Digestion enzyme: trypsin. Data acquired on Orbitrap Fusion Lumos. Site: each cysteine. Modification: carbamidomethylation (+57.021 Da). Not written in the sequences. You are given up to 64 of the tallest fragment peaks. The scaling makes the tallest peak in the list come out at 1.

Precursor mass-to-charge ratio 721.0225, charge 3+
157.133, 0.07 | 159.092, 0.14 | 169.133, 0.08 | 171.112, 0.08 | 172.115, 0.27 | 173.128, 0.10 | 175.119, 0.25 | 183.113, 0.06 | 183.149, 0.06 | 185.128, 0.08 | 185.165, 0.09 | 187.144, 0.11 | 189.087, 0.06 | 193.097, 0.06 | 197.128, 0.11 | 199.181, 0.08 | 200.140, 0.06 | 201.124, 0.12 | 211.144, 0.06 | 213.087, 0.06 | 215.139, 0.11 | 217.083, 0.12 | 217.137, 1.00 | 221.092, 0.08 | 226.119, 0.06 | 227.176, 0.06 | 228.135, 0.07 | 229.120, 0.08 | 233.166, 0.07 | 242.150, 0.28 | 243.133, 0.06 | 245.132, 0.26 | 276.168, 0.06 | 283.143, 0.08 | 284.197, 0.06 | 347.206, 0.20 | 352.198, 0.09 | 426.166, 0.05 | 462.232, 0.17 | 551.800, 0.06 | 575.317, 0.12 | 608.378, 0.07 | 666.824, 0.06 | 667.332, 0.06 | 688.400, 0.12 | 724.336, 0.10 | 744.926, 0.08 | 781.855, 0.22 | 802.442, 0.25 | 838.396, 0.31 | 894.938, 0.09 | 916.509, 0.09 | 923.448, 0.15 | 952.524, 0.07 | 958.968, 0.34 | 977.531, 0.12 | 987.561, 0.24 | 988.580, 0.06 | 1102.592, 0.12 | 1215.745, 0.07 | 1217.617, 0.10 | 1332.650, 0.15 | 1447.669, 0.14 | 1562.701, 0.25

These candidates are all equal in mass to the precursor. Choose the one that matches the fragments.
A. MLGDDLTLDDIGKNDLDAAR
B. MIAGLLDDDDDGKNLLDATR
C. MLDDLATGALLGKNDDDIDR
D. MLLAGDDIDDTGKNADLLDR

Best fit: B
Count of matched b and y ions: 3 for A, 22 for B, 3 for C and 9 for D.

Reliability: confident
Marked peaks:
157.13,int. IA-CO
171.11,int. GL
175.12,y1
185.13,int. IA
199.18,int. LL-CO
200.14,int. NL-CO
201.12,int. LD-CO
217.14,a2
227.18,int. LL
228.14,int. NL
229.12,int. LD
242.15,int. IAG
245.13,b2
276.17,y2
284.20,int. GLL
347.21,y3
462.23,y4
551.80,y10²⁺
575.32,y5
666.82,y12²⁺
667.33,y12²⁺ isotope
688.40,y6
724.34,y13²⁺
781.86,y14²⁺
802.44,y7
838.40,y15²⁺
894.94,y16²⁺
923.45,y17²⁺
958.97,y18²⁺
987.56,y9
1102.59,y10
1217.62,y11
1332.65,y12
1447.67,y13
1562.70,y14